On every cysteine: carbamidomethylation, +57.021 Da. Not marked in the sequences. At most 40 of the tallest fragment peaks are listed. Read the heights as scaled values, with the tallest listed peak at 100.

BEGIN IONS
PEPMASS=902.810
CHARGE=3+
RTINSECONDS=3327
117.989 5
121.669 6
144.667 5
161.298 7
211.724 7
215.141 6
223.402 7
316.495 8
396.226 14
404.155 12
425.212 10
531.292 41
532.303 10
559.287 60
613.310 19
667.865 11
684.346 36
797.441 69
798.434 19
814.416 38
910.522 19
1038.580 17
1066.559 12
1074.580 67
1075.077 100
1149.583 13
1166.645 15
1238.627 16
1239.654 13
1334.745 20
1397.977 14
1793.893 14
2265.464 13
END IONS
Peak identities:
215.141  int. TL
559.287  b6
613.310  y5
667.865  y12^2
684.346  y6
797.441  y7
910.522  y8
1038.580  y9
1074.580  y19^2
1075.077  y19^2 isotope
1149.583  y10-NH3
1166.645  y10
1334.745  y12
Match: AYGPAVPPQTLYNPAQQILAYAGFR
Certainty: probable
Other possibilities: -
Mods: none; Molecular formula: C127H188N32O34; Monoisotopic mass: 2705.3966 Da; Intensity explained: 63%; Cleavages seen: 8 of 24; Protein match: Transmembrane protein 255B (TMEM255B, Q8WV15); Protein's organism: Homo sapiens; Measured neutral mass: 2705.408 Da; Order not shown by the fragments: A1-V6, P7-N13, P14-A15, Y21-R25

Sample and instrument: The sample was obtained from Homo sapiens. Fragmentation was carried out by HCD.